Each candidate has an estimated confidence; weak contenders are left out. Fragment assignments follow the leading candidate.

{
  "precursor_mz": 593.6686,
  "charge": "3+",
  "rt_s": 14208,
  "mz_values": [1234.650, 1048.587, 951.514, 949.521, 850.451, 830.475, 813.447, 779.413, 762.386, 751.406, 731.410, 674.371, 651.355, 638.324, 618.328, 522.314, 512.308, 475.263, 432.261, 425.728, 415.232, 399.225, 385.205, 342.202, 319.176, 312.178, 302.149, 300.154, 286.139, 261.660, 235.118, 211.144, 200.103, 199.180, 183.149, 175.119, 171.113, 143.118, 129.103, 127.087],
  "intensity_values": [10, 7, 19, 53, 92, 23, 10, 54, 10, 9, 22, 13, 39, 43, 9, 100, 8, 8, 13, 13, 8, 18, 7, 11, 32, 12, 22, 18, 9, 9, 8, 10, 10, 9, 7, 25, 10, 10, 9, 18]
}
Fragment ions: {"175.119": "y1", "312.178": "y2", "522.314": "y4", "261.660": "y4^2", "651.355": "y5", "779.413": "y6", "850.451": "y7", "425.728": "y7^2", "949.521": "y8", "475.263": "y8^2", "1048.587": "y9", "1234.650": "y11", "674.371": "y12^2", "319.176": "b2", "432.261": "b3", "731.410": "b6", "830.475": "b7", "762.386": "y6-NH3", "302.149": "b2-NH3", "415.232": "b3-NH3", "813.447": "b7-NH3", "143.118": "internal-AV-CO", "171.113": "internal-AV", "183.149": "internal-PL-CO", "200.103": "internal-AQ", "211.144": "internal-PL", "286.139": "internal-DAV", "300.154": "internal-LDA", "342.202": "internal-ILD", "385.205": "internal-DAVV", "399.225": "internal-LDAV"}
Sequence: [Carbamyl]-FKILDAVVAQEPLHR 99%
PTMs: carbamylation on the N-terminus
Molecular formula: C81H131N23O22
Intensity explained: 84%
Source protein: 116 kDa U5 small nuclear ribonucleoprotein component (EFTUD2, Q15029)
Location: 789-803
Order not shown by the fragments: F1-K2, D5-A6, P12-L13

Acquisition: The sample was sourced from Homo sapiens. Recorded for this sample: strain: LoVo. The peptides result from digestion with trypsin. Fragmentation | HCD.